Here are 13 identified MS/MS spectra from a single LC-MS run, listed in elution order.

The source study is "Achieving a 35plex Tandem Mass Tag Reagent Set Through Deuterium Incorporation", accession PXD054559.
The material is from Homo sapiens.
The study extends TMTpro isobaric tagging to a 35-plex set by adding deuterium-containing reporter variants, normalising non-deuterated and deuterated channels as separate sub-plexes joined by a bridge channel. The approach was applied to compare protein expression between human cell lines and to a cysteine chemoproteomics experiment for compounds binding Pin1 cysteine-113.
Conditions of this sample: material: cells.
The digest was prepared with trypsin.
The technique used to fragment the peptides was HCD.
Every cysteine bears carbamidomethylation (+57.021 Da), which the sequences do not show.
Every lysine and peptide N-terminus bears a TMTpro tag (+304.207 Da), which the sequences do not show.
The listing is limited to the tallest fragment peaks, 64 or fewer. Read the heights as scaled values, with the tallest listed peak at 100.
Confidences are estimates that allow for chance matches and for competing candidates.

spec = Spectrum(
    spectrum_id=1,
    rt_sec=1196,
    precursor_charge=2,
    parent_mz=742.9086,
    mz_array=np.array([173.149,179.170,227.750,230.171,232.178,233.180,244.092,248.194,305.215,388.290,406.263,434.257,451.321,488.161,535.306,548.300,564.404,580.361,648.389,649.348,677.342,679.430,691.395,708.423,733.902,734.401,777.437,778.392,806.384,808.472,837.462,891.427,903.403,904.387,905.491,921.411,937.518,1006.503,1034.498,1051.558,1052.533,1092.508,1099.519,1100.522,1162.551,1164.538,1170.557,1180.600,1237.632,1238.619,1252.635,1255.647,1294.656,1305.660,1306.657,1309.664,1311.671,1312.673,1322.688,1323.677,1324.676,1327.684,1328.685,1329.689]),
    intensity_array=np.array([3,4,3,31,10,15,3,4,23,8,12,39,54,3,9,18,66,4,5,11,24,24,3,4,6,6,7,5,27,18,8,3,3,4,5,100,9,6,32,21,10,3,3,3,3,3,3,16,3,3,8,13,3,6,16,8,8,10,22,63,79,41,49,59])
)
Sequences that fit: {"ENEEDLK": "99%"}
Formula: C51[13C]14H107N11[15N]4O23 | Precursor mass error: +0.7 ppm | Taxon: Homo sapiens | Measured neutral mass: 1483.803 Da
Peak annotations:
ion	m/z
NE internal	244.092
intact tag	305.215
a1	406.263
b1	434.257
y1	451.321
NEED internal	488.161
b2	548.300
y2	564.404
a3	649.348
b3	677.342
y3	679.430
precursor-H2O²⁺	733.902
precursor-NH3²⁺	734.401
a4	778.392
b4	806.384
y4	808.472
b5-H2O	903.403
b5-NH3	904.387
b5	921.411
y5	937.518
a6	1006.503
b6	1034.498
y6	1051.558

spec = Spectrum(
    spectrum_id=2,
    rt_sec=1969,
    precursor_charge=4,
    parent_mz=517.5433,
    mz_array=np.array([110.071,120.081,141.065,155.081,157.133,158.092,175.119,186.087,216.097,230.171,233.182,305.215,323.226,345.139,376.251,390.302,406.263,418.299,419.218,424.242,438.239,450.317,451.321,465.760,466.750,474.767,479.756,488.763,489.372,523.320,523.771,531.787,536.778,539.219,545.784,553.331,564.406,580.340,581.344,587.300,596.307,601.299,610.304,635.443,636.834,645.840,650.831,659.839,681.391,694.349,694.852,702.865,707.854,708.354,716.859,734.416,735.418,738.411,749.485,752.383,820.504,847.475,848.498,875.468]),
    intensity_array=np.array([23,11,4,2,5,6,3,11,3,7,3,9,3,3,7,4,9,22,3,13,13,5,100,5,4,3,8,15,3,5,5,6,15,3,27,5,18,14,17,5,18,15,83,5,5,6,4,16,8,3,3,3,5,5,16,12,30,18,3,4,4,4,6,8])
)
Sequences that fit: {"TFQGHTNEVNAIK": "99%"}
Formula: C79[13C]14H149N21[15N]4O27 | Precursor mass error: +1.7 ppm | Measured neutral mass: 2066.144 Da
Peak annotations:
ion	m/z
imm. H	110.071
imm. F	120.081
QG-CO internal	158.092
QG internal	186.087
TN internal	216.097
intact tag	305.215
TNE internal	345.139
b1	406.263
b5²⁺	438.239
y1	451.321
b6-H2O²⁺	479.756
b6²⁺	488.763
b7-H2O²⁺	536.778
b7²⁺	545.784
b2	553.331
y2	564.406
b8-H2O²⁺	601.299
b8²⁺	610.304
y3	635.443
b9-H2O²⁺	650.831
b9²⁺	659.839
b3	681.391
b10-H2O²⁺	707.854
b10-NH3²⁺	708.354
b10²⁺	716.859
b4	738.411
y4	749.485
b11²⁺	752.383
a5	847.475
b5	875.468

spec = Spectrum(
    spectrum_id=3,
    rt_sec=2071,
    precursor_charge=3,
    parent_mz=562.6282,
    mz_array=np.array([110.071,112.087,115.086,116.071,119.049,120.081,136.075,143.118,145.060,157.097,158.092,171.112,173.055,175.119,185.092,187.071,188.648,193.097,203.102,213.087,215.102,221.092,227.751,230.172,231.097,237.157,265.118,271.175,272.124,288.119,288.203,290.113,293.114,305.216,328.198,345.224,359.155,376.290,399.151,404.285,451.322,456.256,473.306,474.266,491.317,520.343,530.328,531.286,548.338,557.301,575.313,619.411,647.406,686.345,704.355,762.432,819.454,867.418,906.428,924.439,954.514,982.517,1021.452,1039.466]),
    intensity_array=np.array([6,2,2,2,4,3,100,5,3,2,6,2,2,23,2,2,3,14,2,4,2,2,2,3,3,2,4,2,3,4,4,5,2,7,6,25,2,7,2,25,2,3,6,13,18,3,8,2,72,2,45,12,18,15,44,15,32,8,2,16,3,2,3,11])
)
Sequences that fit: {"VSGVDGYETEGIR": "99%"}
Formula: C66[13C]7H117N17[15N]2O26 | Precursor mass error: +2.1 ppm | Taxon: Homo sapiens | Measured neutral mass: 1684.863 Da
Peak annotations:
ion	m/z
imm. R-NH3	112.087
imm. Y	136.075
GI-CO internal	143.118
SG internal	145.060
GV internal	157.097
y1-NH3	158.092
GI internal	171.112
DG internal	173.055
y1	175.119
EG internal	187.071
GY-CO internal	193.097
ET-CO internal	203.102
ET-H2O internal	213.087
VD internal	215.102
GY internal	221.092
ET internal	231.097
YE-CO internal	265.118
y2-NH3	271.175
GVD internal	272.124
TEG internal	288.119
y2	288.203
YE internal	293.114
intact tag	305.216
y3-NH3	328.198
y3	345.224
SGVD internal	359.155
a1	376.290
b1	404.285
y4-H2O	456.256
b2-H2O	473.306
y4	474.266
b2	491.317
a3	520.343
b3-H2O	530.328
b3	548.338
y5-H2O	557.301
y5	575.313
a4	619.411
b4	647.406
y6-H2O	686.345
y6	704.355
b5	762.432
b6	819.454
y7	867.418
y8-H2O	906.428
y8	924.439
a7	954.514
b7	982.517
y9-H2O	1021.452
y9	1039.466

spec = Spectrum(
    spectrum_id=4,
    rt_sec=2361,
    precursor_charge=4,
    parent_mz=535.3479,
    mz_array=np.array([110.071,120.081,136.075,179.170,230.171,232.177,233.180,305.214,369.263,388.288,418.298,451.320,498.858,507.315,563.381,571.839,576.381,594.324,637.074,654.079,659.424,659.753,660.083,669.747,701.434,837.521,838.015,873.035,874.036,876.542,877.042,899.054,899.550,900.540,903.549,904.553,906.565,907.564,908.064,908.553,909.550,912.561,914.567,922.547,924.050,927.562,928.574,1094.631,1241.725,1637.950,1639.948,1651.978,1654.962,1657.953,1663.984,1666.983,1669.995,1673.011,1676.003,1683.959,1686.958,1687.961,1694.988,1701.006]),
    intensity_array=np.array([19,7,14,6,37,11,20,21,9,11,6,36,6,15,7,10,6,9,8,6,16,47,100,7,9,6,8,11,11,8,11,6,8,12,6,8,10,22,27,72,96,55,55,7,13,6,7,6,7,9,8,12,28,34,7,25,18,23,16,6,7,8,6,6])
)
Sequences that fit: {"KFEEIKK": "90%"}
Formula: C75[13C]28H172N14[15N]8O24 | Precursor mass error: +0.4 ppm | Taxon: Homo sapiens | Measured neutral mass: 2137.362 Da
Peak annotations:
ion	m/z
imm. F	120.081
intact tag	305.214
b1²⁺	369.263
y1	451.320
y3²⁺	498.858
b3²⁺	507.315
y4²⁺	563.381
b4²⁺	571.839
y6²⁺	701.434

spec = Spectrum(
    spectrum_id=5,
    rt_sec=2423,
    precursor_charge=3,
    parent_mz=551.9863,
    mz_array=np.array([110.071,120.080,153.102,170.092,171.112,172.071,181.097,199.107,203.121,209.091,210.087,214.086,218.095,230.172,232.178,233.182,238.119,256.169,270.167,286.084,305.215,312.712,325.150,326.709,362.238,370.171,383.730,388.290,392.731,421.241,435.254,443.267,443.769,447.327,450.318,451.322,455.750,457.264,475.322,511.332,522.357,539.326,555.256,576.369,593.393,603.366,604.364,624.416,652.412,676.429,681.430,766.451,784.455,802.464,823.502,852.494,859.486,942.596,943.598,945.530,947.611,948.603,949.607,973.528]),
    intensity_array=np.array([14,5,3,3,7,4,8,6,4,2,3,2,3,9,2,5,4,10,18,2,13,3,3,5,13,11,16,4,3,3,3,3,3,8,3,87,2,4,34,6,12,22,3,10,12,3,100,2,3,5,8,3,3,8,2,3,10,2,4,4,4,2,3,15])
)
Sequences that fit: {"GIEPTGNMVK": "99%"}
Formula: C60[13C]14H126N14[15N]4O21S | Precursor mass error: -2.8 ppm | Measured neutral mass: 1652.937 Da
Peak annotations:
ion	m/z
PT-CO internal	171.112
GN internal	172.071
PT-H2O internal	181.097
PT internal	199.107
intact tag	305.215
b1	362.238
PTGN internal	370.171
a2	447.327
y1	451.322
b2	475.322
a3	576.369
b3	604.364
y3	681.430
b5-H2O	784.455
b5	802.464
y5	852.494
b6	859.486
a7	945.530
b7	973.528

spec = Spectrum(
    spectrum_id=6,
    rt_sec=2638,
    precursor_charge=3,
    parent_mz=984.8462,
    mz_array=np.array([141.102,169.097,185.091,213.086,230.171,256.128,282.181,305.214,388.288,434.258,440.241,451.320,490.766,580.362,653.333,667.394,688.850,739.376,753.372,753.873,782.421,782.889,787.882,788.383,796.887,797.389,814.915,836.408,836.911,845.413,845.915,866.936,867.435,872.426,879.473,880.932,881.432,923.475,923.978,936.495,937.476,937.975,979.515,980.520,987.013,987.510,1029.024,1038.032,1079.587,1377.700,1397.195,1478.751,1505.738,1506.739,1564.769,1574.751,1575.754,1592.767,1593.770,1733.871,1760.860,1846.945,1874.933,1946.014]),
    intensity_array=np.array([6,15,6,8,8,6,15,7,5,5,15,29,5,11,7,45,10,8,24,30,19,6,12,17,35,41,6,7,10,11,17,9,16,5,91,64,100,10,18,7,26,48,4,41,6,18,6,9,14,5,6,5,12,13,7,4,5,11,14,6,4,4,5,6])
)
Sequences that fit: {"ELEREESGAAESPALVTPDSEK": "99%"}
Formula: C113[13C]14H208N28[15N]4O47 | Precursor mass error: -1.8 ppm | Taxon: Homo sapiens | Measured neutral mass: 2951.517 Da
Peak annotations:
ion	m/z
PA-CO internal	141.102
PA internal	169.097
SP internal	185.091
PD internal	213.086
SPA internal	256.128
PAL internal	282.181
intact tag	305.214
b1	434.258
y5²⁺	440.241
y1	451.320
y6²⁺	490.766
y2	580.362
b9²⁺	653.333
y3	667.394
b10²⁺	688.850
b11²⁺	753.372
b11²⁺ M+1	753.873
y4	782.421
b12-H2O²⁺	787.882
b12-H2O²⁺ M+1	788.383
b12²⁺	796.887
b12²⁺ M+1	797.389
b13-H2O²⁺	836.408
b13-H2O²⁺ M+1	836.911
b13²⁺	845.413
b13²⁺ M+1	845.915
b14-NH3²⁺	872.426
y5	879.473
b14²⁺	880.932
b14²⁺ M+1	881.432
y16-NH3²⁺	923.475
y16-NH3²⁺ M+1	923.978
b15²⁺	937.476
b15²⁺ M+1	937.975
y6	980.520
b16²⁺	987.013
y17-H2O²⁺	987.510
b17-NH3²⁺	1029.024
y7	1079.587
b11	1505.738
b11 M+1	1506.739
a12	1564.769
b12-H2O	1574.751
b12-NH3	1575.754
b12	1592.767
b12 M+1	1593.770
b14	1760.860

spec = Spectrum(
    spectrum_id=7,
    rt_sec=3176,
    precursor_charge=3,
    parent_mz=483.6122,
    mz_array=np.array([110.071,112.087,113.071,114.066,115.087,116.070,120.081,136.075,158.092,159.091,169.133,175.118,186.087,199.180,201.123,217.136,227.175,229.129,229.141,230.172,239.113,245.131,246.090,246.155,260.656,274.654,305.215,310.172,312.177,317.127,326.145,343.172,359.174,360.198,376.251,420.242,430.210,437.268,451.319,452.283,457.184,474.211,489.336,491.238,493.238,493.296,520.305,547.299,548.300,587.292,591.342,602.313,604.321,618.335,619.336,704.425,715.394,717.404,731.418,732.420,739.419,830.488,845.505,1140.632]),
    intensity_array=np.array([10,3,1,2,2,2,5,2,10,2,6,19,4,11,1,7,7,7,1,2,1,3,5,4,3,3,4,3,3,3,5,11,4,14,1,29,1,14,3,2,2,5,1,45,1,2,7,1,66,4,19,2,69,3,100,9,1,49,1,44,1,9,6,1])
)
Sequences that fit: {"DQALILMNAR": "99%"}
Formula: C56[13C]7H110N16[15N]2O18S | Precursor mass error: +0.4 ppm | Taxon: Homo sapiens | Measured neutral mass: 1447.815 Da
Peak annotations:
ion	m/z
imm. R-NH3	112.087
y1-NH3	158.092
y1	175.118
NA internal	186.087
LI-CO internal	199.180
LM-CO internal	217.136
LI internal	227.175
y2-NH3	229.129
LM internal	245.131
MN internal	246.090
y2	246.155
intact tag	305.215
MNA internal	317.127
y3-NH3	343.172
LMN internal	359.174
y3	360.198
b1	420.242
LMNA internal	430.210
y4-NH3	474.211
y4	491.238
a2	520.305
b2	548.300
y5-NH3	587.292
a3	591.342
b3-NH3	602.313
y5	604.321
b3	619.336
a4	704.425
b4-NH3	715.394
y6	717.404
b4	732.420
y7	830.488
b5	845.505

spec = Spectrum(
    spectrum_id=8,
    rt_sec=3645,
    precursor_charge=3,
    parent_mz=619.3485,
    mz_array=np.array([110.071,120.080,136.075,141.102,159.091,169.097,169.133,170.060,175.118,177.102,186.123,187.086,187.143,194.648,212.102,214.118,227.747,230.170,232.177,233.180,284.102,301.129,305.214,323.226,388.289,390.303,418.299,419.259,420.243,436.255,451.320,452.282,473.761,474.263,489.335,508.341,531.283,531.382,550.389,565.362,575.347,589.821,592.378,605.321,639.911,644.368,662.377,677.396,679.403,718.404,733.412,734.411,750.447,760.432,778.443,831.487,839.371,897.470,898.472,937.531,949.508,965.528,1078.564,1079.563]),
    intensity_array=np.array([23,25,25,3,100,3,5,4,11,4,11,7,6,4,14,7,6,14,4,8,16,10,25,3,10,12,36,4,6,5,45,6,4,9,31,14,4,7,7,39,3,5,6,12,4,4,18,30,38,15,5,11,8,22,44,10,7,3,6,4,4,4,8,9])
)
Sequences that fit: {"IAMGTWNVNGGK": "99%"}
Formula: C70[13C]14H136N18[15N]4O22S | Precursor mass error: -1.9 ppm | Taxon: Homo sapiens | Measured neutral mass: 1855.024 Da
Peak annotations:
ion	m/z
imm. W	159.091
NV-CO internal	186.123
NV internal	214.118
WN internal	301.129
intact tag	305.214
a1	390.303
b1	418.299
y1	451.320
b2	489.335
y2	508.341
y7-NH3²⁺	531.283
y3	565.362
a3	592.378
y4-NH3	662.377
b4	677.396
y4	679.403
a5	750.447
b5-H2O	760.432
b5	778.443
b7	1078.564
b7 M+1	1079.563

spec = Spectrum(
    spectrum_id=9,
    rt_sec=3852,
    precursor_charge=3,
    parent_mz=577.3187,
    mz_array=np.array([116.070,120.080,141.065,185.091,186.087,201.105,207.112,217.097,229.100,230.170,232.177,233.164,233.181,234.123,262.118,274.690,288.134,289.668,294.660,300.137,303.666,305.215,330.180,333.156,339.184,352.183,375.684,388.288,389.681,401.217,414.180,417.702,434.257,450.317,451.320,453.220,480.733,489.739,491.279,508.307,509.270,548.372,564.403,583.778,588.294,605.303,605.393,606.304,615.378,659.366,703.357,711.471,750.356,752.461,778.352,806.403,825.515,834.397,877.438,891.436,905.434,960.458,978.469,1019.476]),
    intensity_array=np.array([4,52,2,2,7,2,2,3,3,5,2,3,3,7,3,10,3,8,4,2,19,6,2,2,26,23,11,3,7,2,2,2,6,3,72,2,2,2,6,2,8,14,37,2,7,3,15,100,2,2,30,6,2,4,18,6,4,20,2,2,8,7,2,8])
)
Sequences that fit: {"EGDPMANFIK": "99%"}
Formula: C65[13C]14H126N14[15N]4O22S | Precursor mass error: -1.3 ppm | Taxon: Homo sapiens | Measured neutral mass: 1728.934 Da
Peak annotations:
ion	m/z
imm. F	120.080
AN internal	186.087
PM-CO internal	201.105
PM internal	229.100
NF-CO internal	234.123
NF internal	262.118
PMA internal	300.137
intact tag	305.215
ANF internal	333.156
PMAN internal	414.180
b1	434.257
y1	451.320
b2	491.279
y2	564.403
b3-H2O	588.294
b3	606.304
b4	703.357
y3	711.471
a5	806.403
y4	825.515
b5	834.397
a6	877.438
b6	905.434
b7	1019.476

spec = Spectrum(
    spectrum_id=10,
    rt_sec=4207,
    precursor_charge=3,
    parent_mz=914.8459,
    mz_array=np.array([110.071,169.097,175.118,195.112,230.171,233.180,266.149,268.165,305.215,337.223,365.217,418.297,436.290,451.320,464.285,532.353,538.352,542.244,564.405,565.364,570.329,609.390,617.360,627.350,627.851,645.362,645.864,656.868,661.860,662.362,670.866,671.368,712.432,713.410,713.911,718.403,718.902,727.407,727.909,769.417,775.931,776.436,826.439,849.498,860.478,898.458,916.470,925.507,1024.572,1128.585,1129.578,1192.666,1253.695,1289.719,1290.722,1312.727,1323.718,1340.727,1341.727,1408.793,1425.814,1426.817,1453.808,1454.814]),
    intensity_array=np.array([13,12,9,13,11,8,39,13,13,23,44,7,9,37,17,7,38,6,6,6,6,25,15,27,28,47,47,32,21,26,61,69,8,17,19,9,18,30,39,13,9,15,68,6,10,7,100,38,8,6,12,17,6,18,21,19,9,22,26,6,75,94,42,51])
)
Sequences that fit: {"ARPYLFSNSLPPAVVGCASK": "99%"}
Formula: C112[13C]14H202N28[15N]4O33S | Precursor mass error: -0.9 ppm | Taxon: Homo sapiens | Measured neutral mass: 2741.516 Da
Peak annotations:
ion	m/z
PPA internal	266.149
PAV internal	268.165
intact tag	305.215
PPAV internal	365.217
y1	451.320
PPAVV internal	464.285
b2	532.353
y2	538.352
b7²⁺	570.329
y3	609.390
b8²⁺	627.350
b8²⁺ M+1	627.851
y10²⁺	645.362
y10²⁺ M+1	645.864
b9-H2O²⁺	661.860
b9-H2O²⁺ M+1	662.362
b9²⁺	670.866
b9²⁺ M+1	671.368
b10-H2O²⁺	718.403
b10²⁺	727.407
b10²⁺ M+1	727.909
y4	769.417
b11²⁺	775.931
b11²⁺ M+1	776.436
y5	826.439
y6	925.507
y7	1024.572
y9	1192.666
b8	1253.695
y10	1289.719
y10 M+1	1290.722
a9	1312.727
b9	1340.727
b9 M+1	1341.727
a10	1425.814
a10 M+1	1426.817
b10	1453.808
b10 M+1	1454.814

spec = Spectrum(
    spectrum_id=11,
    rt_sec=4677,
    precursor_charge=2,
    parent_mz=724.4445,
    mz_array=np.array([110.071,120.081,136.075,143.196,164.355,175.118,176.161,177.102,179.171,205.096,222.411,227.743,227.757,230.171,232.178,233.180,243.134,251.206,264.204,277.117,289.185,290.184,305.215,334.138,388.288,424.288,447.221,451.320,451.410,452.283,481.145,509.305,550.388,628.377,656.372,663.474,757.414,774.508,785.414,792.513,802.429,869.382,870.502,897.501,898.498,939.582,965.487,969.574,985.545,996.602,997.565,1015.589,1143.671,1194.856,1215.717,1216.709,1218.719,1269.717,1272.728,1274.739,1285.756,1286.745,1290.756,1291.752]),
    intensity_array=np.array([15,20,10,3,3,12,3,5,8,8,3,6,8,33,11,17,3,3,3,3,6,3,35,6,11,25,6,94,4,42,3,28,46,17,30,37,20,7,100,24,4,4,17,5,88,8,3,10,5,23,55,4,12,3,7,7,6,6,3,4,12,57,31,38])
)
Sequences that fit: {"FGFELVK": "99%"}
Formula: C58[13C]14H112N10[15N]4O16 | Precursor mass error: +0.9 ppm | Taxon: Homo sapiens | Measured neutral mass: 1446.874 Da
Peak annotations:
ion	m/z
imm. F	120.081
GF-CO internal	177.102
GF internal	205.096
EL internal	243.134
FE internal	277.117
intact tag	305.215
GFE internal	334.138
a1	424.288
GFEL internal	447.221
y1	451.320
b1	452.283
b2	509.305
y2	550.388
a3	628.377
b3	656.372
y3	663.474
y4-H2O	774.508
b4	785.414
y4	792.513
a5	870.502
b5	898.498
y5	939.582
a6	969.574
y6	996.602
b6	997.565

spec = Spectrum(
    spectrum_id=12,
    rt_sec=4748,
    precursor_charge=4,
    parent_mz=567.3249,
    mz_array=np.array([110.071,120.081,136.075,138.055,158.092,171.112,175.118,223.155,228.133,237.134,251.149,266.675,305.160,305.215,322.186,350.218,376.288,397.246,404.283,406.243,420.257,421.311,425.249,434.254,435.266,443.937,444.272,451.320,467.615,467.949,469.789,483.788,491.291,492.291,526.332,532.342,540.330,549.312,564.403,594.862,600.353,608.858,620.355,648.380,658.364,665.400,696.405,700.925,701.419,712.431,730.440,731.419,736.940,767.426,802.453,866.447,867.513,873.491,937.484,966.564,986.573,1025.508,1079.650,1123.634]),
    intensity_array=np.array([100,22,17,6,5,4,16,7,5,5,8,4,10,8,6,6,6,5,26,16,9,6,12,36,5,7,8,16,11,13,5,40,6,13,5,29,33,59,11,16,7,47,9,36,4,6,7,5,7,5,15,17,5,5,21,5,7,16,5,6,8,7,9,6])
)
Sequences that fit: {"VQPTHVIHLAAM(ox)VGGLFR": "99%"}
Formula: C97[13C]7H169N27[15N]2O25S | Precursor mass error: -1.6 ppm | Taxon: Homo sapiens | Measured neutral mass: 2265.270 Da
Peak annotations:
ion	m/z
imm. H	110.071
imm. F	120.081
y1-NH3	158.092
GL internal	171.112
y1	175.118
IH-CO internal	223.155
GGL internal	228.133
HV internal	237.134
IH internal	251.149
y2-NH3	305.160
intact tag	305.215
y2	322.186
HVI internal	350.218
a1	376.288
b1	404.283
b8³⁺	406.243
b5-H2O²⁺	425.249
b5²⁺	434.254
y3	435.266
b9³⁺	443.937
b9³⁺ M+1	444.272
b10³⁺	467.615
b10³⁺ M+1	467.949
b6²⁺	483.788
b11³⁺	491.291
y4	492.291
b2	532.342
b7²⁺	540.330
y5	549.312
b8-NH3²⁺	600.353
b8²⁺	608.858
y6	648.380
b9²⁺	665.400
b10²⁺	700.925
b4-H2O	712.431
b4	730.440
y7-CH4SO	731.419
y8-CH4SO	802.453
y8	866.447
b5	867.513
y9-CH4SO	873.491
y9	937.484
b6	966.564
y10-CH4SO	986.573
b7	1079.650
y11-CH4SO	1123.634

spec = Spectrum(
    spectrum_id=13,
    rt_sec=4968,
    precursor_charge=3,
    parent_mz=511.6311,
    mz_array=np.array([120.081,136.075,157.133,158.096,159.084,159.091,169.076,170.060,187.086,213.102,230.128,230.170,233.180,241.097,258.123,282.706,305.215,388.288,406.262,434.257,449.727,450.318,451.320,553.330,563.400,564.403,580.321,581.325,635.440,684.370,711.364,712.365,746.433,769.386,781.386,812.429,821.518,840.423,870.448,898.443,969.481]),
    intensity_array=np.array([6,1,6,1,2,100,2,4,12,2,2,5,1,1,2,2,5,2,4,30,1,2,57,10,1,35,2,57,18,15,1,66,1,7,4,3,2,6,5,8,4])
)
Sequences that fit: {"EFMWALK": "98%"}
Formula: C61[13C]14H115N11[15N]4O16S | Precursor mass error: -0.2 ppm | Taxon: Homo sapiens | Measured neutral mass: 1531.871 Da
Peak annotations:
ion	m/z
imm. F	120.081
imm. W	159.091
WA-CO internal	230.128
WA internal	258.123
y2²⁺	282.706
intact tag	305.215
a1	406.262
b1	434.257
y1	451.320
a2	553.330
y2	564.403
b2	581.325
y3	635.440
a3	684.370
b3	712.365
y4	821.518
a4	870.448
b4	898.443
b5	969.481